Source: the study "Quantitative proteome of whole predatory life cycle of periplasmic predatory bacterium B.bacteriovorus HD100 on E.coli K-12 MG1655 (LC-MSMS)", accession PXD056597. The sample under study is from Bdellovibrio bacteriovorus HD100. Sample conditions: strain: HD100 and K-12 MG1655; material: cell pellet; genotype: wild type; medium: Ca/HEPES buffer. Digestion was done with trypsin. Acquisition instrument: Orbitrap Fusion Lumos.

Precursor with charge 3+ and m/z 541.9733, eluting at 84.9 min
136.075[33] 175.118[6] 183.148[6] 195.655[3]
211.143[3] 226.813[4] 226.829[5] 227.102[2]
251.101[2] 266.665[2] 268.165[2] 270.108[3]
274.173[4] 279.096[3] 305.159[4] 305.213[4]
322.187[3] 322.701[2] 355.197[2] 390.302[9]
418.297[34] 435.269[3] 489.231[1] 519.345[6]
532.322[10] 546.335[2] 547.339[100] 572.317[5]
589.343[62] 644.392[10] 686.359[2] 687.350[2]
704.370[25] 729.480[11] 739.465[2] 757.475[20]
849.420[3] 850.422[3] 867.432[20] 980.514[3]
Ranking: {"(+304.21)-IEPLYDGPLFR": "very high, 99%"}
Modified residues: a TMTpro tag on the N-terminus | Bond coverage: 10 of 10 | Protein's organism: Bdellovibrio bacteriovorus | Precursor neutral mass: 1622.898 Da
Annotated peaks: imm Y 136.075, y1 175.118, internal-PL-CO 183.148, internal-PL 211.143, internal-EP 227.102, internal-YD-CO 251.101, y4²⁺ 266.665, internal-GPL 268.165, internal-DGP 270.108, internal-YD 279.096, y2-NH3 305.159, cleaved tag 305.213, y2 322.187, a1 390.302, b1 418.297, y3 435.269, internal-PLYD 489.231, a2 519.345, y4 532.322, b2 547.339, y5-NH3 572.317, y5 589.343, b3 644.392, y6-H2O 686.359, y6-NH3 687.350, y6 704.370, a4 729.480, b4-H2O 739.465, b4 757.475, y7-H2O 849.420, y7 867.432, y8 980.514